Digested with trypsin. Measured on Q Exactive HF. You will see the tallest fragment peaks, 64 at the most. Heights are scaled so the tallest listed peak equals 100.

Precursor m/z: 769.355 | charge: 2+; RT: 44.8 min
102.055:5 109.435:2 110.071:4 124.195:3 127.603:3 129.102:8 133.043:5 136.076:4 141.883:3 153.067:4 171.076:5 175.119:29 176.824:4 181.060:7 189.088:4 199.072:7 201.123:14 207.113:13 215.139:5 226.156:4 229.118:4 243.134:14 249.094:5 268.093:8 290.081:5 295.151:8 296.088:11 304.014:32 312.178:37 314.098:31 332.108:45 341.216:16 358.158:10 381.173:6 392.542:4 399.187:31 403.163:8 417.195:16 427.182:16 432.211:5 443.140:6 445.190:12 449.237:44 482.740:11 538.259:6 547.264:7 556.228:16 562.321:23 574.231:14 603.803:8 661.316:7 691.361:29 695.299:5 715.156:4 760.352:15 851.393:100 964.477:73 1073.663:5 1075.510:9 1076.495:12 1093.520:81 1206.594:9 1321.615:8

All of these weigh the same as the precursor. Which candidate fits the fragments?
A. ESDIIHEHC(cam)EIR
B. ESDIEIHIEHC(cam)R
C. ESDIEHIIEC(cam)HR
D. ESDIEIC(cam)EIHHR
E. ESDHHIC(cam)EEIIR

Answer: D
Counting the matched b and y ions gives 9 for A, 13 for B, 13 for C, 17 for D and 6 for E.

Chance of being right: 99%
Explained peaks:
y1 +R	175.119
y2 +H	312.178
y3 +H	449.237
y4 +I	562.321
y5 +E	691.361
y6 +C(cam)	851.393
y7 +I	964.477
y7++	482.740
y8 +E	1093.520
y8++	547.264
y9 +I	1206.594
y9++	603.803
y10 +D	1321.615
y10++	661.316
b3 +ESD	332.108
b4 +I	445.190
b5 +E	574.231
y2-NH3	295.151
y3-NH3	432.211
y6-H2O++	417.195
y8-H2O	1075.510
y8-NH3	1076.495
y8-H2O++	538.259
b2-H2O	199.072
b3-H2O	314.098
b4-H2O	427.182
b5-H2O	556.228
a1	102.055
a2	189.088
prec-H2O++	760.352
internal DI-CO	201.123
internal IE-CO	215.139
internal DI	229.118
internal IE	243.134
internal C(cam)E	290.081
internal DIE	358.158
internal EIC(cam)	403.163
Imm-H	110.071
Imm-C(cam)	133.043